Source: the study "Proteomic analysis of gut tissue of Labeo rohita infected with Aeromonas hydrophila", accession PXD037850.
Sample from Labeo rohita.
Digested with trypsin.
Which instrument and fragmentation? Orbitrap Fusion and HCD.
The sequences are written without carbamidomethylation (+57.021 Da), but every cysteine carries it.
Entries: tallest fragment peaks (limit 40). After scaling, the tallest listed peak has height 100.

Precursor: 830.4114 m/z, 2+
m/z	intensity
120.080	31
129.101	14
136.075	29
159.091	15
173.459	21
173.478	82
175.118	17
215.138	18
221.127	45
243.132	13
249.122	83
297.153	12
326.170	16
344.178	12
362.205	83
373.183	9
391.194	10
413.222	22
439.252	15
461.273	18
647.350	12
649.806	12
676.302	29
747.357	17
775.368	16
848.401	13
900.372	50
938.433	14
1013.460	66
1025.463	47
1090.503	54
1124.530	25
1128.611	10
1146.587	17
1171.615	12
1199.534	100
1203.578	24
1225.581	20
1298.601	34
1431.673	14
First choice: TFLVWINEEDHTR
P(correct): 0.99
Formula: C75H110N20O23
Order not shown by the fragments: T1-F2, N7-D10, H11-T12
Annotation: 120.080 is F immonium; 159.091 is W immonium; 175.118 is y1; 221.127 is a2; 249.122 is b2; 362.205 is b3; 413.222 is y3; 461.273 is b4; 647.350 is b5; 649.806 is y10^2+; 900.372 is y7; 1013.460 is y8; 1199.534 is y9; 1298.601 is y10
Likely interfering peptide: DGTYTVSYVPDMTGR/2 at m/z 831.38, with 676.302 is y6; 775.368 is y7; 938.433 is y8; 1025.463 is y9; 1124.530 is y10; 1225.581 is y11